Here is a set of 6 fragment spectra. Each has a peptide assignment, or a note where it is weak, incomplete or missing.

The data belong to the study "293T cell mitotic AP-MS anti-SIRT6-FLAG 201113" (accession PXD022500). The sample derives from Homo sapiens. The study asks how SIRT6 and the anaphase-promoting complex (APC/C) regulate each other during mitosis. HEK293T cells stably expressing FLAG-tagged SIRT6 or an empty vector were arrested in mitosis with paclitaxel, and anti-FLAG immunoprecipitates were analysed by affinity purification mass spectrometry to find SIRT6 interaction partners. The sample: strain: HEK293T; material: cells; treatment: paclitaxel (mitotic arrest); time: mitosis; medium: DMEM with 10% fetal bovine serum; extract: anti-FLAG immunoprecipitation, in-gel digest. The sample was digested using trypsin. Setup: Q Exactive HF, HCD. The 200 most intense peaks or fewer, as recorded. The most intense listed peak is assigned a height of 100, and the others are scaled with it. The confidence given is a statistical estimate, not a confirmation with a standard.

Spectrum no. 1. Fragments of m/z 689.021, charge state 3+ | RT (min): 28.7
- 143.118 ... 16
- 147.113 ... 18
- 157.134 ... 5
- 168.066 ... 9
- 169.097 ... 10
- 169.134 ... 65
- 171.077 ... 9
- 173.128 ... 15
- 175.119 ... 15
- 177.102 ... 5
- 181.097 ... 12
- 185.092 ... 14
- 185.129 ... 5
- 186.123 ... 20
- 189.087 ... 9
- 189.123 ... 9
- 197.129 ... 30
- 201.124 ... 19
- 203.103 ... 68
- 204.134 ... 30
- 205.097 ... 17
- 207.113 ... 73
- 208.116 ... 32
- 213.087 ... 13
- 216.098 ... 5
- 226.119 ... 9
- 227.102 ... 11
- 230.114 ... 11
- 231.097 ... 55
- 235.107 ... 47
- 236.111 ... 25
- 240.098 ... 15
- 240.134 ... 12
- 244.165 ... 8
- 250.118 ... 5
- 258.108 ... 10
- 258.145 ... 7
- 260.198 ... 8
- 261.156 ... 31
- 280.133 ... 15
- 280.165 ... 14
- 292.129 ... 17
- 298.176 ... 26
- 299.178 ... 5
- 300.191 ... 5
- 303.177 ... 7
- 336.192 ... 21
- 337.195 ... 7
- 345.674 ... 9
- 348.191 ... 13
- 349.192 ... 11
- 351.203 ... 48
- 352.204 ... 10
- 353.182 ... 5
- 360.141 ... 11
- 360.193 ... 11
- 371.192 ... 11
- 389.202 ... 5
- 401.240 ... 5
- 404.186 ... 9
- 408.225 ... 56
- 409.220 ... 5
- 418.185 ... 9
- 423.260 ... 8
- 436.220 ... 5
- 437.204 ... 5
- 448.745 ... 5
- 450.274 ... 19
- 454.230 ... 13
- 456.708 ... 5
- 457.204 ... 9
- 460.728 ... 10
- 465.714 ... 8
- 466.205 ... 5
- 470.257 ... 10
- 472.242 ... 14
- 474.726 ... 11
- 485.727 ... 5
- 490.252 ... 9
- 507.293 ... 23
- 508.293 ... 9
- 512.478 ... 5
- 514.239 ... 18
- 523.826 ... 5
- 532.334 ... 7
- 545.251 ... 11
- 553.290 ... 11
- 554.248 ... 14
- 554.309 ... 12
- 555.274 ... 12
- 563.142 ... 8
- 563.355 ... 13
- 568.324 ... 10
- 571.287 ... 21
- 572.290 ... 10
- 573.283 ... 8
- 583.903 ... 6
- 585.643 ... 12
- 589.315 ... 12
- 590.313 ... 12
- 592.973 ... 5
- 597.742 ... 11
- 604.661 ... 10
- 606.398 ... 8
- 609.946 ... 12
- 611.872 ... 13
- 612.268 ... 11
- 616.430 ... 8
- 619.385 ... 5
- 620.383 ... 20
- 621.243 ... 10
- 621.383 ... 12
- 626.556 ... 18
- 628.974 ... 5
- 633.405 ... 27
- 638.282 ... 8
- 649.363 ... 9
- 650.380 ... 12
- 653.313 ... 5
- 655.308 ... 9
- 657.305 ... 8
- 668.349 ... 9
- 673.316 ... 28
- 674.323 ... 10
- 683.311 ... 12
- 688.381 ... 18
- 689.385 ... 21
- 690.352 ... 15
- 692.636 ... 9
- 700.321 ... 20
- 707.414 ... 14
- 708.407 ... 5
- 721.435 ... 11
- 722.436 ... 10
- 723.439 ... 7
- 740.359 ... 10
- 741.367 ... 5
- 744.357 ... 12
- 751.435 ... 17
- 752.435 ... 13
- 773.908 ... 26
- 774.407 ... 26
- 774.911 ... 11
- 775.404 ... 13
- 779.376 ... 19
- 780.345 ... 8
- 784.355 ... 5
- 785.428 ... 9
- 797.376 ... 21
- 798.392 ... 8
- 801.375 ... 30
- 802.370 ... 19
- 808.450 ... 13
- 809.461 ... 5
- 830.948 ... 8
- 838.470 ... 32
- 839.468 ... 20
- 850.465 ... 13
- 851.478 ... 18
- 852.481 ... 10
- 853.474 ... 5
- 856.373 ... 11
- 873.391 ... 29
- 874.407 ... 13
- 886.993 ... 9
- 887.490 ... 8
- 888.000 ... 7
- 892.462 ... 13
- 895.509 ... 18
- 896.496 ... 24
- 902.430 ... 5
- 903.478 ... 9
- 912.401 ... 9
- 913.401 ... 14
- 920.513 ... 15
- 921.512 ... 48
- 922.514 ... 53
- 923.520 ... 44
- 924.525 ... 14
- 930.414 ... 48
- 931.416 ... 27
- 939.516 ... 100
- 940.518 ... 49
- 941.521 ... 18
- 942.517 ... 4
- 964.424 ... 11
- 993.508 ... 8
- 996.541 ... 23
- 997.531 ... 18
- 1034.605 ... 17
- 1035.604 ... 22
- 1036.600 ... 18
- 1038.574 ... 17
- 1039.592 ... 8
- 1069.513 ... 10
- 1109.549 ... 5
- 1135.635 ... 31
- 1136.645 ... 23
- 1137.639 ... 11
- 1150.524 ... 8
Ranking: {"TEEK[Carbamidomethyl]QQEPVTSTSLVFGK": 0.70}
Ions assigned: 147.11 is y1, 186.12 is y2-H2O, 203.10 is a2, 204.13 is y2, 213.09 is b2-H2O, 231.10 is b2, 280.17 is internal-PVT-H2O, 298.18 is internal-PVT, 299.18 is internal-PVT isotope, 300.19 is internal-SLV, 351.20 is y3, 352.20 is y3 isotope, 360.14 is b3, 389.20 is internal-VTST, 401.24 is internal-TSLV, 450.27 is y4, 454.23 is internal-QEPV, 456.71 is b7-H2O^2+, 457.20 is b7-NH3^2+, 465.71 is b7^2+, 470.26 is y9^2+, 514.24 is b8^2+, 545.25 is b4, 563.36 is y5, 568.32 is y11^2+, 571.29 is internal-EK[Carbamidomethyl]QQ, 572.29 is internal-EK[Carbamidomethyl]QQ isotope, 650.38 is y6, 655.31 is b5-H2O, 673.32 is b5, 674.32 is b5 isotope, 751.44 is y7, 752.44 is y7 isotope, 784.36 is b6-NH3, 801.38 is b6, 838.47 is y8, 839.47 is y8 isotope, 912.40 is b7-H2O, 913.40 is b7-NH3, 921.51 is y9-H2O, 922.51 is y9-H2O isotope, 923.52 is y9-H2O 2nd isotope, 924.53 is y9-H2O 3rd isotope, 930.41 is b7, 931.42 is b7 isotope, 939.52 is y9, 940.52 is y9 isotope, 941.52 is y9 2nd isotope, 942.52 is y9 3rd isotope, 1038.57 is y10, 1135.64 is y11, 1136.65 is y11 isotope, 1137.64 is y11 2nd isotope

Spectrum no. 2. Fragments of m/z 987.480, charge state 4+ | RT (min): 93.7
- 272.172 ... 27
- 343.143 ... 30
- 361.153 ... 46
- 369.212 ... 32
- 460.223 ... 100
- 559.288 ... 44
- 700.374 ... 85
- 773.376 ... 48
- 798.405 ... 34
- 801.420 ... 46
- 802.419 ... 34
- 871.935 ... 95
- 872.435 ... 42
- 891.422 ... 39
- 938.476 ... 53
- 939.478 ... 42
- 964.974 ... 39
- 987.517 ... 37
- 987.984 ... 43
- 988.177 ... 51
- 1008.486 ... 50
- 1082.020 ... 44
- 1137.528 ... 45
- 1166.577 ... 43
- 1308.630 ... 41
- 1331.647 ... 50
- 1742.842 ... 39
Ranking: unassigned

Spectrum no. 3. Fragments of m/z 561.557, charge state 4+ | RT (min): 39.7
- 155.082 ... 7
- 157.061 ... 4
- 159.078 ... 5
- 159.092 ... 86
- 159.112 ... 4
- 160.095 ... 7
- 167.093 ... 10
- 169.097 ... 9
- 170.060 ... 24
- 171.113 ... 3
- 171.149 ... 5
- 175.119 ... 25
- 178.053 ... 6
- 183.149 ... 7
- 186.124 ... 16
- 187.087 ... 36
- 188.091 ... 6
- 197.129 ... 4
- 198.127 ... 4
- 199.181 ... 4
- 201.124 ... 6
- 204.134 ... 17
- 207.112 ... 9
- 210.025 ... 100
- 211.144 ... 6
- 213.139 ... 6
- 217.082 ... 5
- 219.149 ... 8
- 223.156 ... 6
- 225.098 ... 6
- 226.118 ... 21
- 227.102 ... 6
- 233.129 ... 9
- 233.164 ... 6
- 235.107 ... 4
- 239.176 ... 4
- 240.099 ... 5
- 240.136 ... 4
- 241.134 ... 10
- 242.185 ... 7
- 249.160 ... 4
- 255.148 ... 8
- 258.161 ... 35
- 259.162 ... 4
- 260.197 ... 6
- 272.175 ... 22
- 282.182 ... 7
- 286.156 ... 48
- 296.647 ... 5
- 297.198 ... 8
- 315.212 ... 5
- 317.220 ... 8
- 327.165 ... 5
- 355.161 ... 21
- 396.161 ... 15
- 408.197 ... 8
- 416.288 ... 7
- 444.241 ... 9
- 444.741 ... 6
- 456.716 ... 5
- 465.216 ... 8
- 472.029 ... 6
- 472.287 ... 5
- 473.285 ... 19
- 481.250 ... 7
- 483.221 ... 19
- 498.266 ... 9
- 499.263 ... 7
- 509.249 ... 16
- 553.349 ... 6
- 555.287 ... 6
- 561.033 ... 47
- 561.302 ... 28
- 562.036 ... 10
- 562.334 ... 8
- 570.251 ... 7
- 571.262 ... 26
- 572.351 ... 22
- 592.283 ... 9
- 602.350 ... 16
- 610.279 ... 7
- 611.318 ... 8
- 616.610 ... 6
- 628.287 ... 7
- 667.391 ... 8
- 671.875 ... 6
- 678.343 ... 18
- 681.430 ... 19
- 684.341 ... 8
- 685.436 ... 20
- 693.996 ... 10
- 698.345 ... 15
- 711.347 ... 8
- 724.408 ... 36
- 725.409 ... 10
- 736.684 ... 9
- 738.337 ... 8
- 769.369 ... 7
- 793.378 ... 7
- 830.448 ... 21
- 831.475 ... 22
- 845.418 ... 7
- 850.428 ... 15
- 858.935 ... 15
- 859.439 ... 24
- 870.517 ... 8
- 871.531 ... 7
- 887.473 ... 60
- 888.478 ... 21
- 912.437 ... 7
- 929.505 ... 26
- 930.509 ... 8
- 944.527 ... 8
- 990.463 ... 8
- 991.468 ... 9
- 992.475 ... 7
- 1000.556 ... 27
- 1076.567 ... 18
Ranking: no peptide assigned

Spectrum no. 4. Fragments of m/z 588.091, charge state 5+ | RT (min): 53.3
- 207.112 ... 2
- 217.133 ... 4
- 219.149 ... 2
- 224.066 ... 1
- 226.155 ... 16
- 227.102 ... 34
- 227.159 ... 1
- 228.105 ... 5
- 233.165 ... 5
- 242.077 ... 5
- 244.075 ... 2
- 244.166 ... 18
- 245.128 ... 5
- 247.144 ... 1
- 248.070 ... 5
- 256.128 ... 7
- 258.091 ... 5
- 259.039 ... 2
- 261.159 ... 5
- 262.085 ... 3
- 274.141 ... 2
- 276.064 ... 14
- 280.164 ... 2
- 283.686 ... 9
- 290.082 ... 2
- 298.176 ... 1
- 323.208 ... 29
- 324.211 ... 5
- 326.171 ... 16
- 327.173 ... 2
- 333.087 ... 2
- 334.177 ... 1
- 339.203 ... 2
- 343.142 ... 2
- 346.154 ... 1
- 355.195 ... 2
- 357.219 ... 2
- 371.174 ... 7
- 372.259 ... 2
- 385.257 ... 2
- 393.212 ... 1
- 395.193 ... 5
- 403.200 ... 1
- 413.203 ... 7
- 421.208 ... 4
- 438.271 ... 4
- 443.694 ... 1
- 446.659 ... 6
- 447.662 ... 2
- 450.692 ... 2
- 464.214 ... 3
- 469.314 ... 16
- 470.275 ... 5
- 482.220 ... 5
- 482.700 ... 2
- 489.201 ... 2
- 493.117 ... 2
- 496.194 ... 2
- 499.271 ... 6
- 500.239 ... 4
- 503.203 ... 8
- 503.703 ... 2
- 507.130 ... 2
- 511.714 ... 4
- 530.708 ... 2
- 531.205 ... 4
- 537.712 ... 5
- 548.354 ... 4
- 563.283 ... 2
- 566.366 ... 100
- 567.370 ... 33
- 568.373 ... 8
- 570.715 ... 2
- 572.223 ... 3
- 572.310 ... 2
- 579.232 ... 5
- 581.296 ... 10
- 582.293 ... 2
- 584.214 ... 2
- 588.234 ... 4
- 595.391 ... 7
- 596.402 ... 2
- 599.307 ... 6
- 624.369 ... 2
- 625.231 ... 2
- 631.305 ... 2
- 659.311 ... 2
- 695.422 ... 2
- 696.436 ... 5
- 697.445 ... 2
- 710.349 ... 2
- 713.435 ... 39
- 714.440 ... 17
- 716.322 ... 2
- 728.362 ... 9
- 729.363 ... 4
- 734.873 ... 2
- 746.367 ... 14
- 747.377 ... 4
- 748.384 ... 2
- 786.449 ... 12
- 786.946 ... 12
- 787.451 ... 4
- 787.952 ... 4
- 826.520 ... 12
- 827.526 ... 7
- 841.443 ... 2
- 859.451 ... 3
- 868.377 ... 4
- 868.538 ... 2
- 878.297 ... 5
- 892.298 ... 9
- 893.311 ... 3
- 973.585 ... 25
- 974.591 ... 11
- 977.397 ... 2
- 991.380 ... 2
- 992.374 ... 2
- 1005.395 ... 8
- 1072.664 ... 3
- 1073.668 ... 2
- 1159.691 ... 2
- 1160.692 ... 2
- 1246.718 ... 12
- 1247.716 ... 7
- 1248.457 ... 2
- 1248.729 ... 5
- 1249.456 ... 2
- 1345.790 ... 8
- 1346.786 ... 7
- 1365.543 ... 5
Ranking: {"DC[Carbamidomethyl]GC[Carbamidomethyl]K[Methyl]PC[Carbamidomethyl]IC[Carbamidomethyl]TVPEVSSVFIFPPKPK": 0.85}
Ions assigned: 217.13 is internal-FP-CO, 219.15 is internal-VF-CO, 226.16 is y2-H2O, 227.10 is internal-PE, 227.16 is y2-H2O isotope, 228.11 is internal-PE isotope, 233.17 is internal-FI-CO, 244.08 is internal-C[Carbamidomethyl]T-H2O, 244.17 is y2, 245.13 is internal-FP, 247.14 is internal-VF, 248.07 is a2, 256.13 is internal-VSS-H2O, 258.09 is internal-PC[Carbamidomethyl], 261.16 is internal-FI, 262.09 is internal-C[Carbamidomethyl]T, 274.14 is internal-VSS, 276.06 is b2, 280.16 is internal-TVP-H2O, 283.69 is y5^2+, 298.18 is internal-TVP, 323.21 is internal-PPK, 324.21 is internal-PPK isotope, 326.17 is internal-VPE, 327.17 is internal-VPE isotope, 333.09 is b3, 334.18 is internal-SVF, 357.22 is y6^2+, 371.17 is internal-PC[Carbamidomethyl]I, 372.26 is y3, 413.20 is internal-PEVS, 421.21 is internal-SSVF, 446.66 is b7^2+, 469.31 is y4, 470.28 is internal-FPPK, 493.12 is b4, 500.24 is internal-PEVSS, 503.20 is b8^2+, 503.70 is b8^2+ isotope, 531.21 is internal-PC[Carbamidomethyl]IC[Carbamidomethyl], 566.37 is y5, 567.37 is y5 isotope, 568.37 is y5 2nd isotope, 599.31 is internal-PEVSSV, 625.23 is b10-NH3^2+, 713.44 is y6, 714.44 is y6 isotope, 786.45 is y14^2+, 786.95 is y14^2+ isotope, 787.45 is y14^2+ 2nd isotope, 787.95 is y14^2+ 3rd isotope, 826.52 is y7, 827.53 is y7 isotope, 973.59 is y8, 974.59 is y8 isotope, 977.40 is a8, 1005.40 is b8, 1072.66 is y9, 1073.67 is y9 isotope, 1159.69 is y10, 1160.69 is y10 isotope, 1246.72 is y11, 1247.72 is y11 isotope, 1248.46 is b10-H2O, 1248.73 is y11 2nd isotope, 1249.46 is b10-H2O isotope, 1345.79 is y12, 1346.79 is y12 isotope, 1365.54 is b11

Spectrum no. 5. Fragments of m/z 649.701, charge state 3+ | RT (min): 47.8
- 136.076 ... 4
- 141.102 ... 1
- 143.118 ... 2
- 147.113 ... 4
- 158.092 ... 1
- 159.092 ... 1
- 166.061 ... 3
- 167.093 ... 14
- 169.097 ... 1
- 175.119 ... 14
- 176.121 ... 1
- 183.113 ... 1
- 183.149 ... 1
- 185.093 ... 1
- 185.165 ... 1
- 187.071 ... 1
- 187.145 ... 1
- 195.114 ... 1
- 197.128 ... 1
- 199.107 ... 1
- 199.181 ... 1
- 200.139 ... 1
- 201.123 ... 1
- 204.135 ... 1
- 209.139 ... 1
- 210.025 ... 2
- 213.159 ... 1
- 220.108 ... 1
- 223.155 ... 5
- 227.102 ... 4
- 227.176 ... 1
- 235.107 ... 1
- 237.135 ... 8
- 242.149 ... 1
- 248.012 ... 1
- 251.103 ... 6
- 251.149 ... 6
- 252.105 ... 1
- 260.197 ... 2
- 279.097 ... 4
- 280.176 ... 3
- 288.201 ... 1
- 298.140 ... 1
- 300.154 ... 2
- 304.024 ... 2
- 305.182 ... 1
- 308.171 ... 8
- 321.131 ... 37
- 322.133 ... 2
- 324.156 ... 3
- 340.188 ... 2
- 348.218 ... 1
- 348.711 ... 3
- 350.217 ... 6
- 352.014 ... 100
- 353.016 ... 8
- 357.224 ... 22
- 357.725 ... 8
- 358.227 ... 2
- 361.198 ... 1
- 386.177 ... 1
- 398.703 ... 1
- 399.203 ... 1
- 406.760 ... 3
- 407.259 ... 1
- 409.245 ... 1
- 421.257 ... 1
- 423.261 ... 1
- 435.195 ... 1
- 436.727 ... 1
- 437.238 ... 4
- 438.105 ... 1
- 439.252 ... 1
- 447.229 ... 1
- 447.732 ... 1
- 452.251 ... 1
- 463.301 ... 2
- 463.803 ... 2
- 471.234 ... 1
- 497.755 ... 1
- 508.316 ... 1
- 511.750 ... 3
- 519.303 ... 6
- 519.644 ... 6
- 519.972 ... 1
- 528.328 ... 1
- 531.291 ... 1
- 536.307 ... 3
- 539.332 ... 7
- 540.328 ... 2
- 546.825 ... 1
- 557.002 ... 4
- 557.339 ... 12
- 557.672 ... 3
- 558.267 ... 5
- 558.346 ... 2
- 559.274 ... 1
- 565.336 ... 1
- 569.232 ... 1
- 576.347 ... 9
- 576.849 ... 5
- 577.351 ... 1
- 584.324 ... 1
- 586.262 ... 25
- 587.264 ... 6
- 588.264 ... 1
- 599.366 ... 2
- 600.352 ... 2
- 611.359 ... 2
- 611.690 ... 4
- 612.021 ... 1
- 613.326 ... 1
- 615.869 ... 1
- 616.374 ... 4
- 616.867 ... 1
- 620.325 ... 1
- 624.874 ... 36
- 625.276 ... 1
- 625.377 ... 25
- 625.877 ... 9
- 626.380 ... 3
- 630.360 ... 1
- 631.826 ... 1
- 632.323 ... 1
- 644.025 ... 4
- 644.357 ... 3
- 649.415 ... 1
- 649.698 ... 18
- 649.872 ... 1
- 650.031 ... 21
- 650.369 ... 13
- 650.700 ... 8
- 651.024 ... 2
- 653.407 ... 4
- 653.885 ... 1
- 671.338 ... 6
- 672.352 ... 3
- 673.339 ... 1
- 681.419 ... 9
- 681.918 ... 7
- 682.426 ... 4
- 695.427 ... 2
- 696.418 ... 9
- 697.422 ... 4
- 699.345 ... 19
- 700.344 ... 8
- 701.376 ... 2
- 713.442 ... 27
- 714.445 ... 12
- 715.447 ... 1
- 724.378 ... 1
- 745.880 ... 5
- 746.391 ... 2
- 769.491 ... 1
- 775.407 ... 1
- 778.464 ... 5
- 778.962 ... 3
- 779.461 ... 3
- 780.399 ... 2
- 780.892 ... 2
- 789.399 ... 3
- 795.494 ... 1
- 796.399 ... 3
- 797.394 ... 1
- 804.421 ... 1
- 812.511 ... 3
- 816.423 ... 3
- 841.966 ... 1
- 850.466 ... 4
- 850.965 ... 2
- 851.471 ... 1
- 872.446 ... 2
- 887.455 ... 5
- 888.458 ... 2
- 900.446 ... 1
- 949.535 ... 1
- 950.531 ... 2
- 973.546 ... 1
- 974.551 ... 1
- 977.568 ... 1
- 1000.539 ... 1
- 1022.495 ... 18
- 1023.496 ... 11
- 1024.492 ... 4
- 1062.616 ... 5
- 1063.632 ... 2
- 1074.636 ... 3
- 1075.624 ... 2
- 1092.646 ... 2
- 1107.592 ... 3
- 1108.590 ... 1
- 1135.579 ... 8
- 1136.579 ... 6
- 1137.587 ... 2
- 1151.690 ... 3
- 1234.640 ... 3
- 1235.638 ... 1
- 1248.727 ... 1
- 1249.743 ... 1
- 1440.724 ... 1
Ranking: {"DYLH[Carbamidomethyl]LPPEIVPATLRR": 0.90}
Ions assigned: 136.08 is Y immonium, 141.10 is internal-PA-CO, 158.09 is y1-NH3, 169.10 is internal-PA, 175.12 is y1, 176.12 is y1 isotope, 185.17 is internal-IV-CO, 195.11 is internal-PP, 197.13 is internal-VP, 199.11 is internal-PE-CO, 213.16 is internal-IV, 227.10 is internal-PE, 251.10 is a2, 252.11 is a2 isotope, 279.10 is b2, 280.18 is internal-LH[Carbamidomethyl]-CO, 308.17 is internal-LH[Carbamidomethyl], 324.16 is internal-PPE, 340.19 is internal-PEI, 348.22 is y6-H2O^2+, 348.71 is y6-NH3^2+, 357.22 is y6^2+, 357.73 is y6^2+ isotope, 358.23 is y6^2+ 2nd isotope, 398.70 is b6^2+, 399.20 is b6^2+ isotope, 406.76 is y7^2+, 407.26 is y7^2+ isotope, 421.26 is internal-LH[Carbamidomethyl]L, 437.24 is internal-LPPE, 439.25 is internal-PEIV, 447.23 is b7^2+, 447.73 is b7^2+ isotope, 463.30 is y8^2+, 463.80 is y8^2+ isotope, 471.23 is internal-YLH[Carbamidomethyl], 511.75 is b8^2+, 519.30 is y9-NH3^2+, 528.33 is y4-NH3, 536.31 is internal-PPEIV, 539.33 is internal-PATLR, 557.00 is y14^3+, 558.27 is a4, 559.27 is a4 isotope, 576.35 is y10^2+, 576.85 is y10^2+ isotope, 577.35 is y10^2+ 2nd isotope, 586.26 is b4, 587.26 is b4 isotope, 588.26 is b4 2nd isotope, 599.37 is y5-NH3, 611.36 is y15^3+, 611.69 is y15^3+ isotope, 612.02 is y15^3+ 2nd isotope, 615.87 is y11-H2O^2+, 624.87 is y11^2+, 625.38 is y11^2+ isotope, 625.88 is y11^2+ 2nd isotope, 626.38 is y11^2+ 3rd isotope, 644.03 is p-NH3^3+, 644.36 is p-NH3^3+ isotope, 649.70 is p^3+, 650.03 is p^3+ isotope, 650.37 is p^3+ 2nd isotope, 650.70 is p^3+ 3rd isotope, 681.42 is y12^2+, 681.92 is y12^2+ isotope, 682.43 is y12^2+ 2nd isotope, 695.43 is y6-H2O, 696.42 is y6-NH3, 697.42 is y6-NH3 isotope, 699.35 is b5, 700.34 is b5 isotope, 713.44 is y6, 714.45 is y6 isotope, 715.45 is y6 2nd isotope, 778.46 is y13^2+, 778.96 is y13^2+ isotope, 779.46 is y13^2+ 2nd isotope, 796.40 is b6, 812.51 is y7, 1022.50 is b8, 1023.50 is b8 isotope, 1024.49 is b8 2nd isotope, 1135.58 is b9, 1136.58 is b9 isotope, 1137.59 is b9 2nd isotope, 1151.69 is y10, 1234.64 is b10, 1235.64 is b10 isotope

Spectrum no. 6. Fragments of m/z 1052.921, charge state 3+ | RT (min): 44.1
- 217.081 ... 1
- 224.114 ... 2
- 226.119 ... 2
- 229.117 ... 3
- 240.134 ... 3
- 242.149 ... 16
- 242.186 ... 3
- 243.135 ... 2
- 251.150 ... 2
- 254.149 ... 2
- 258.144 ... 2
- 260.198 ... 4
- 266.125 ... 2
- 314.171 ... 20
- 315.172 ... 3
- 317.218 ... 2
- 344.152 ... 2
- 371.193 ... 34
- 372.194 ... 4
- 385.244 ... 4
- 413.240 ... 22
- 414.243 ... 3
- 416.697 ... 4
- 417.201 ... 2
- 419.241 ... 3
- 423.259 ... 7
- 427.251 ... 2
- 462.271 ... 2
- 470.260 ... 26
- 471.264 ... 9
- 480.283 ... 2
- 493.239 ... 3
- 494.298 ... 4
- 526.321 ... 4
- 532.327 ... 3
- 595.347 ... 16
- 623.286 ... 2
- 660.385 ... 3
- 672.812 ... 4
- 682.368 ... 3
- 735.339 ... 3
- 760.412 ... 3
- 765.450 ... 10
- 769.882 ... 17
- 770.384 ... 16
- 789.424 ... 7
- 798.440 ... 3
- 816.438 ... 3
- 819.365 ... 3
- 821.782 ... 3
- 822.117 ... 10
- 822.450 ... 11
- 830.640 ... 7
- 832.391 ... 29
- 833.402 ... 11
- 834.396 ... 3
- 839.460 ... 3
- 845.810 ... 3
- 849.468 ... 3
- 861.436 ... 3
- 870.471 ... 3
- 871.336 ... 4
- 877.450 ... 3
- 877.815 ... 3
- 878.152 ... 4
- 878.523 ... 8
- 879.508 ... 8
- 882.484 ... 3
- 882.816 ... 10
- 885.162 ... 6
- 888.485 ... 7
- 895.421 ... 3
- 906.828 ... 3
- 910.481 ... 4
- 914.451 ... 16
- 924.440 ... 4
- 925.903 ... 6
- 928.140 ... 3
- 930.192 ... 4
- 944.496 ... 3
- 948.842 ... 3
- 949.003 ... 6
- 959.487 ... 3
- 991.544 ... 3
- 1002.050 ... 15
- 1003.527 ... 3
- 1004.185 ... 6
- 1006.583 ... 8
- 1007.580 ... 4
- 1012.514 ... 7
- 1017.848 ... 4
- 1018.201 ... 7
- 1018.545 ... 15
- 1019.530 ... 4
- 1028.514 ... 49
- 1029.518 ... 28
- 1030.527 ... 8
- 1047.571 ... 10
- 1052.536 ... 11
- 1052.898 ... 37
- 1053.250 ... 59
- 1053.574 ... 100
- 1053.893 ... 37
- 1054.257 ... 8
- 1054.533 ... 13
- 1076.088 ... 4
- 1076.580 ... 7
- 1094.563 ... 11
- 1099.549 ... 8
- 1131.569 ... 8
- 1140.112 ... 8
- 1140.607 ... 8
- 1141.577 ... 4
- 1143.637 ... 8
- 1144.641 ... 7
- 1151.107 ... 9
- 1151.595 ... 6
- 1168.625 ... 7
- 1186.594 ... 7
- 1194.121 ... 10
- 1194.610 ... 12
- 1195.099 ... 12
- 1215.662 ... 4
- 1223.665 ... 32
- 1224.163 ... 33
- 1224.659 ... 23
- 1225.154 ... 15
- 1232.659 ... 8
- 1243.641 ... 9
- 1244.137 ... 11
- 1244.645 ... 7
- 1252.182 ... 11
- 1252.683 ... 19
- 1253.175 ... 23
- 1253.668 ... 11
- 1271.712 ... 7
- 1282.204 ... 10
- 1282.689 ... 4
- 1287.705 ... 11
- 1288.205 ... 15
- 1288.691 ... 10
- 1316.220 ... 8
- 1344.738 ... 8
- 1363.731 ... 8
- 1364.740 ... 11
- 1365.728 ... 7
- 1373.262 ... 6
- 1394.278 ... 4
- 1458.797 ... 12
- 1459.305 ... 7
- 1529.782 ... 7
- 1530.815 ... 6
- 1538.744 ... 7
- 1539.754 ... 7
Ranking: {"[Carbamidomethyl]-ALEVIKPAHILQEKEEQHQLAVTAYLK": 0.50, "ALEVIK[Carbamidomethyl]PAHILQEKEEQHQLAVTAYLK": 0.15}
The fragments leave the site open.
Ions assigned, taking the likeliest candidate: 242.15 is b2, 242.19 is y2-H2O, 260.20 is y2, 371.19 is b3, 372.19 is b3 isotope, 385.24 is internal-LAVT, 419.24 is internal-PAHI, 423.26 is y3, 470.26 is b4, 471.26 is b4 isotope, 494.30 is y4, 532.33 is internal-PAHIL, 595.35 is y5, 660.39 is internal-PAHILQ, 765.45 is y7, 878.52 is y8, 949.00 is y16-H2O^2+, 1006.58 is y9, 1007.58 is y9 isotope, 1076.09 is b18^2+, 1140.11 is b19^2+, 1140.61 is b19^2+ isotope, 1223.67 is y21^2+, 1224.16 is y21^2+ isotope, 1224.66 is y21^2+ 2nd isotope, 1225.15 is y21^2+ 3rd isotope, 1271.71 is y11, 1287.71 is y22^2+, 1288.21 is y22^2+ isotope, 1529.78 is y13